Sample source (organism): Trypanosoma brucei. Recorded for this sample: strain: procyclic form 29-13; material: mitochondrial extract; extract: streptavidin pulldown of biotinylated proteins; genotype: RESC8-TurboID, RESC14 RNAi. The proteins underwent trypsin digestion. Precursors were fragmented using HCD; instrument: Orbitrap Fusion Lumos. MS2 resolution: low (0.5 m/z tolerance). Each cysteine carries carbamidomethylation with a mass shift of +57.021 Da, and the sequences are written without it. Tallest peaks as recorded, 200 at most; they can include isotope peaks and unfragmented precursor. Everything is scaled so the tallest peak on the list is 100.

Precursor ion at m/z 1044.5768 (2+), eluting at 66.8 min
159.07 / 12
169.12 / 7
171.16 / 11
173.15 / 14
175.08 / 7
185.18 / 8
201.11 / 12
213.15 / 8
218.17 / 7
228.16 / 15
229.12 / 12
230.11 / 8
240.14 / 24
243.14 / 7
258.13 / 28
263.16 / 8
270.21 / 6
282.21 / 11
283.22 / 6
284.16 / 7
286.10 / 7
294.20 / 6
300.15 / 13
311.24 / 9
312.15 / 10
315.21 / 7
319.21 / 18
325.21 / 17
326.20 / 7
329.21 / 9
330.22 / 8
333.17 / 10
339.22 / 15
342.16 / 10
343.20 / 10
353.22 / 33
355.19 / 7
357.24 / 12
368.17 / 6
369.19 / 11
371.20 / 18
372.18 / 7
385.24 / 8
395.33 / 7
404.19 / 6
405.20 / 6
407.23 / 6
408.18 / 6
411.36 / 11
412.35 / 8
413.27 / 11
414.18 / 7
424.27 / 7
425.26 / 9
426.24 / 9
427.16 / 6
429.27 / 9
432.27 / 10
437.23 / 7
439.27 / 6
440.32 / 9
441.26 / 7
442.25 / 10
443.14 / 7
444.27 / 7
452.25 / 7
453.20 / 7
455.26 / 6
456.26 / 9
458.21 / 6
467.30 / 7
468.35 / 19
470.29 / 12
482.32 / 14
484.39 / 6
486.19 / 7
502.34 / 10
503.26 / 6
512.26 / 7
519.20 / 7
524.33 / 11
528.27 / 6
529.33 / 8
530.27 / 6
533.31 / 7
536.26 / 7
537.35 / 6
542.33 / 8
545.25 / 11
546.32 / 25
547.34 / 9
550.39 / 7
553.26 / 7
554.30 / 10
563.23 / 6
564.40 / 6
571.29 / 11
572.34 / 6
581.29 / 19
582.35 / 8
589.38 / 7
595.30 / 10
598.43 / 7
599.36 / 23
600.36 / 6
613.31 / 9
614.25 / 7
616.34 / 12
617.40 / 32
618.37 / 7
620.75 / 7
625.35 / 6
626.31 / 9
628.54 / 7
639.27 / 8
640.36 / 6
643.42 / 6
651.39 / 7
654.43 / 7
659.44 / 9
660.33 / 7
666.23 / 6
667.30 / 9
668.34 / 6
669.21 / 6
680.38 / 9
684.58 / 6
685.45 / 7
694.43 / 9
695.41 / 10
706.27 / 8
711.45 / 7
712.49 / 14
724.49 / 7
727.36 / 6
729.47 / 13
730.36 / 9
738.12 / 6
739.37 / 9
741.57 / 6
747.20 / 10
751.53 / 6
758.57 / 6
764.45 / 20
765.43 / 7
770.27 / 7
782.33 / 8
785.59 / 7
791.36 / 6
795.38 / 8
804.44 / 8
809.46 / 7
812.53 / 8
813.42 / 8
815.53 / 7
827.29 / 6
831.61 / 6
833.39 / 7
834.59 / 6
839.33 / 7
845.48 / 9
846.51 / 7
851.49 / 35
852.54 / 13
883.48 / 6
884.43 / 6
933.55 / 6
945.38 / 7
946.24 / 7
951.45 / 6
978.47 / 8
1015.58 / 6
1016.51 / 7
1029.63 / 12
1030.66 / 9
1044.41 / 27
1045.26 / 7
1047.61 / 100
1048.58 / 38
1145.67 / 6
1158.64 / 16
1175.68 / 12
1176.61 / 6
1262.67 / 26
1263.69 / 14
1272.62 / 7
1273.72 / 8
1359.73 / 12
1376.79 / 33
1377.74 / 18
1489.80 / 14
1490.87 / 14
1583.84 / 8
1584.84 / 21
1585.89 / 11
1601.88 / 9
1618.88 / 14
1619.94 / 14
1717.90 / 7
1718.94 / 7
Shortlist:
1. GLSIVELNSQPVSFANLTAK	confident
Formula: C93H154N24O30
Calculated monoisotopic mass: 2087.1263 Da
Mass error: +6.1 ppm
Share of listed intensity explained: 40%
Cleavages seen: 16 of 19
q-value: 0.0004
From protein: Uncharacterized protein (Tb07.27E10.630, Q57ZF7)
Residues: 315-334
Measured neutral mass: 2087.139 Da
Stretches of unproven order: G1-L2, P11-V12, A19-K20
What each peak is: 171.16: b2, 201.11: y2-NH3, 218.17: y2, 240.14: b3-H2O, 258.13: b3, 319.21: y3, 343.20: a4, 353.22: b4-H2O, 371.20: b4, 432.27: y4, 442.25: a5, 452.25: b5-H2O, 470.29: b5, 524.33: y10²⁺, 529.33: y5-NH3, 546.32: y5, 547.34: y5+i, 571.29: a6, 581.29: b6-H2O, 599.36: b6, 617.40: y6, 618.37: y6+i, 694.43: b7-H2O, 712.49: b7, 764.45: y7, 765.43: y7+i, 809.46: b8-NH3, 851.49: y8, 852.54: y8+i, 933.55: y9-NH3, 1029.63: y10-H2O, 1030.66: y10-H2O+i, 1047.61: y10, 1048.58: y10+i, 1158.64: y11-NH3, 1175.68: y11, 1176.61: y11+i, 1262.67: y12, 1263.69: y12+i, 1359.73: y13-NH3, 1376.79: y13, 1377.74: y13+i, 1489.80: y14, 1490.87: y14+i, 1601.88: y15-NH3, 1618.88: y15, 1619.94: y15+i, 1717.90: y16, 1718.94: y16+i